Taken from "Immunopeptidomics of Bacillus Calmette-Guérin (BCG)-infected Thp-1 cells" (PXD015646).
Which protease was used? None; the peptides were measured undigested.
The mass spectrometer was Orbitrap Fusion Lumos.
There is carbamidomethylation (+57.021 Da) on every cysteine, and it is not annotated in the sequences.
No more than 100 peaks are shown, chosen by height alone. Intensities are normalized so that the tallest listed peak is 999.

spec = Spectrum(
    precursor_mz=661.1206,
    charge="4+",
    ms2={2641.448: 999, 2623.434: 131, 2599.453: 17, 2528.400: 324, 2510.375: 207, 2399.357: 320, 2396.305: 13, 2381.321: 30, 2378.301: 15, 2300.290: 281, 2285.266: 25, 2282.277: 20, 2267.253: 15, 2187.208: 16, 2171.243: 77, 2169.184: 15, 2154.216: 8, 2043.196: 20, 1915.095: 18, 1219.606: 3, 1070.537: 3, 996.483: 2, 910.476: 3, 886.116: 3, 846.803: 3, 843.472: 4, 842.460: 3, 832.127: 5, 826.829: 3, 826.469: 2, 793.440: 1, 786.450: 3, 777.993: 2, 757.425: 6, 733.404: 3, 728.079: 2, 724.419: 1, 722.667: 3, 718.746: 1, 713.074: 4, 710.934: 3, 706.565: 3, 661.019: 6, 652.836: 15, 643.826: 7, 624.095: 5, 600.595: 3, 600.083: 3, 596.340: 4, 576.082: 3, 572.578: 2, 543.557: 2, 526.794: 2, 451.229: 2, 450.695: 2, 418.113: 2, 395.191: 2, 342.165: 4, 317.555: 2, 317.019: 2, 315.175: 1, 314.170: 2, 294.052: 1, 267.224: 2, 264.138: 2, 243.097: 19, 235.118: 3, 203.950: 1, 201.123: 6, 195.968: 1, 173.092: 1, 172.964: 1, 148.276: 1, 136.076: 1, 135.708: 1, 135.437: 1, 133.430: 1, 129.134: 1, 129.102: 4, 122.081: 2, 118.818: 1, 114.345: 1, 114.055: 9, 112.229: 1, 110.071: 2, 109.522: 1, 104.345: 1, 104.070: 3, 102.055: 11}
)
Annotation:
596.340	y(14)+++
1915.095	y(15)
2043.196	y(16)
2171.243	y(17)
724.419	y(17)+++
2300.290	y(18)
2399.357	y(19)
600.595	y(19)++++
2528.400	y(20)
843.472	y(20)+++
114.055	b(1)
243.097	b(2)
342.165	b(3)
2154.216	y(17)-NH3
2282.277	y(18)-H2O
2378.301	b(19)-NH3
314.170	a(3)
2641.448	prec
102.055	E immonium
136.076	Y immonium
Leading candidate: (+42.01)-AEVEQKKKRTFRKFTYRGVDL
Confidence: high, 90%
Modifications: acetylation on the N-terminus; Monoisotopic mass: 2640.4500 Da; Intensity explained: 77%; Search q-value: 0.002; Precursor neutral mass: 2640.453 Da; Order not fixed by the main ion series: K8-L21